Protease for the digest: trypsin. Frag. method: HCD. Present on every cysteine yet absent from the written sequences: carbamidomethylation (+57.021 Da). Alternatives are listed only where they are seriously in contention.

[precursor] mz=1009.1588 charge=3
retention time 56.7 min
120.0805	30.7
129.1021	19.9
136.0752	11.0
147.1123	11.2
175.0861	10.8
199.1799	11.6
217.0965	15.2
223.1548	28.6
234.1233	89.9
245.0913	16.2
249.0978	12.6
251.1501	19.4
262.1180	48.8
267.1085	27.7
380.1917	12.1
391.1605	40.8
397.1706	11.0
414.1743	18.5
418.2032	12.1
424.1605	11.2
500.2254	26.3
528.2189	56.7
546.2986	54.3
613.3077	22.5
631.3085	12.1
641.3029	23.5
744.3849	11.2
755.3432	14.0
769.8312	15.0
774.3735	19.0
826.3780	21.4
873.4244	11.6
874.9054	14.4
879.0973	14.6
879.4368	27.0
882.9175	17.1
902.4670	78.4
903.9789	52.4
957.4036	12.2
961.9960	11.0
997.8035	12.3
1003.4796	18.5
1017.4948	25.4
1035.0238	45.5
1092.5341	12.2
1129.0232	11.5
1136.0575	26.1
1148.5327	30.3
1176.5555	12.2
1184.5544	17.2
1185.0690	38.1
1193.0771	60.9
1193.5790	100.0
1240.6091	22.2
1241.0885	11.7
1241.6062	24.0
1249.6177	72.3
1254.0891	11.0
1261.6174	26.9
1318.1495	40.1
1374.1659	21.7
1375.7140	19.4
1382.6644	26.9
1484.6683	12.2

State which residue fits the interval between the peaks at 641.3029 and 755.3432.
The distance between the peaks is 114.0403, which fits the residue mass of asparagine (N), 114.0429.

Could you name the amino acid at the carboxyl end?
Lysine [K].

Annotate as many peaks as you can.
  147.1123 y1
  546.2986 y4
  902.4670 y7
  1017.4948 y8
  1148.5327 y9
  1261.6174 y10
  631.3085 y10++
  903.9789 y14++
  1035.0238 y16++
  1092.5341 y17++
  1136.0575 y18++
  1193.0771 y19++
  1249.6177 y20++
  1318.1495 y21++
  879.0973 y21+++
  1382.6644 y22++
  262.1180 b2
  391.1605 b3
  528.2189 b4
  641.3029 b5
  755.3432 b6
  957.4036 b8
  769.8312 b12++
  826.3780 b13++
  882.9175 b14++
  129.1021 y1-H2O
  1184.5544 y19-NH3++
  1240.6091 y20-H2O++
  1374.1659 y22-NH3++
  245.0913 b2-NH3
  234.1233 a2
  500.2254 a4
  613.3077 a5
  1003.4796 parent-NH3+++
  223.1548 internal-HL-CO
  249.0978 internal-EH-H2O
  251.1501 internal-HL
  267.1085 internal-EH
  380.1917 internal-EHL
  414.1743 internal-FEH
  120.0805 imm. F
  136.0752 imm. Y
  879.4368 y21+++ iso1
  1193.5790 y19++ iso1

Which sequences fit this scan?
NFEHLNSDFDRYLLLMDLQDRNEK (very strong)